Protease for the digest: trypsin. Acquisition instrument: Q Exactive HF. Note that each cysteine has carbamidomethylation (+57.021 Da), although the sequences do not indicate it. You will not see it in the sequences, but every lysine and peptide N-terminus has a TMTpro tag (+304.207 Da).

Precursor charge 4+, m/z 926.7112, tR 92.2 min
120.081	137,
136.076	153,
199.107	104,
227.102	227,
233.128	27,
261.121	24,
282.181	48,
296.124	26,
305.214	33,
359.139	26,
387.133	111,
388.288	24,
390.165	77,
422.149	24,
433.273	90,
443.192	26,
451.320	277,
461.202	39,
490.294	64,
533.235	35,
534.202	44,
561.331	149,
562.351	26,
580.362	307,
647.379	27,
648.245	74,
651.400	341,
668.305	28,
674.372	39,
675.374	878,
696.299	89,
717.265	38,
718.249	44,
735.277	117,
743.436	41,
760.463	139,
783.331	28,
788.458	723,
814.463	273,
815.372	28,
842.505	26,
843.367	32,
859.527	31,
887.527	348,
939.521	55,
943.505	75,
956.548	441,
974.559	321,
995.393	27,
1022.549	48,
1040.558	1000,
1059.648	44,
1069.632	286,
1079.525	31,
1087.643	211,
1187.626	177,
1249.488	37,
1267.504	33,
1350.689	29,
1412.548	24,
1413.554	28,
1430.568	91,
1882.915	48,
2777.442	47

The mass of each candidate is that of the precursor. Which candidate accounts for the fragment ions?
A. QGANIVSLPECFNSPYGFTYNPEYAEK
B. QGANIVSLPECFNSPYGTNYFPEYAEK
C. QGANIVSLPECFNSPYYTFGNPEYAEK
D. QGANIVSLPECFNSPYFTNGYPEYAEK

Choice B (QGANIVSLPECFNSPYGTNYFPEYAEK).

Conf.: 99%
What each peak is:
m/z 120.08: Imm-F
m/z 136.08: Imm-Y
m/z 199.11: PE-CO internal
m/z 227.10: PE internal
m/z 233.13: PY-CO internal
m/z 261.12: PY internal
m/z 305.21: whole tag
m/z 387.13: PEC internal
m/z 390.17: PEY internal
m/z 422.15: CFN internal
m/z 433.27: b1
m/z 451.32: y1
m/z 461.20: PEYA internal
m/z 490.29: b2
m/z 533.24: PYGTN internal
m/z 534.20: PECF internal
m/z 561.33: b3
m/z 562.35: y2-H2O
m/z 580.36: y2
m/z 647.38: a4
m/z 648.25: PECFN internal
m/z 651.40: y3
m/z 675.37: b4
m/z 696.30: PYGTNY internal
m/z 735.28: PECFNS internal
m/z 760.46: a5
m/z 788.46: b5
m/z 814.46: y4
m/z 859.53: a6
m/z 887.53: b6
m/z 943.51: y5
m/z 956.55: b7-H2O
m/z 974.56: b7
m/z 1022.55: y6-H2O
m/z 1040.56: y6
m/z 1059.65: a8
m/z 1069.63: b8-H2O
m/z 1087.64: b8
m/z 1187.63: y7
m/z 1350.69: y8
m/z 1882.92: y13